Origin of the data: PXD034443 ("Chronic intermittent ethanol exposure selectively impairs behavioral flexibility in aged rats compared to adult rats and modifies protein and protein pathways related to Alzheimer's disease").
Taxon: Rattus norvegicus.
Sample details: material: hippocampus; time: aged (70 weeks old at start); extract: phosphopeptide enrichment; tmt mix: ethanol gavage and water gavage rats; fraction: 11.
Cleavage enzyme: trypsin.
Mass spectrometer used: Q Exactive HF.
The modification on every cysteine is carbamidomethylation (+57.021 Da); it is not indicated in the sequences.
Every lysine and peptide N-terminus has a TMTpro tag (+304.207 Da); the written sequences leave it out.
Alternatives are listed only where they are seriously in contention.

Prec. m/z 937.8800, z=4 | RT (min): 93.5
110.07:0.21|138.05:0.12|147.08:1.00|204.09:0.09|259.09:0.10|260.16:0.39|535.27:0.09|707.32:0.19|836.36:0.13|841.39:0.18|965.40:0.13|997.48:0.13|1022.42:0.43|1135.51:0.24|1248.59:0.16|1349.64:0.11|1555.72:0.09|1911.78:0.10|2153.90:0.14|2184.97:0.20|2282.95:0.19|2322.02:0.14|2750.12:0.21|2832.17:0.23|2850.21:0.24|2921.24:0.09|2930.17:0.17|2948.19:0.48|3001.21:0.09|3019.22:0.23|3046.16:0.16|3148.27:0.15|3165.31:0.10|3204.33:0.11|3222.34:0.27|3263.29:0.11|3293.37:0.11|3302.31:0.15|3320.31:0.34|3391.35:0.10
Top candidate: DDGDEEGLLTHS(ph)EEELEHS(ph)QDTDAEDGALQ [favoured]; or DDGDEEGLLTHS(ph)EEELEHSQDT(ph)DAEDGALQ [outside chance]
The site of the modification is ambiguous.
Protein match: RALY heterogeneous nuclear ribonucleoprotein (Raly, A0A8I6A4E6) | Location: 282-311 | Taxon: Rattus norvegicus | Observed mass: 3747.491 Da
Fragment ions for the leading candidate: 110.07 is imm H, 147.08 is y1, 259.09 is internal EE, 260.16 is y2, 535.27 is b2, 707.32 is b4, 836.36 is b5, 965.40 is b6, 1022.42 is b7, 1135.51 is b8, 1248.59 is b9, 1349.64 is b10, 1555.72 is b12-98, 1911.78 is b14, 2153.90 is b16, 2184.97 is b17-98, 2282.95 is b17, 2322.02 is b18-98, 2948.19 is b23-98, 3019.22 is b24-98, 3046.16 is b23, 3148.27 is b25-98, 3263.29 is b26-98, 3320.31 is b27-98, 3391.35 is b28-98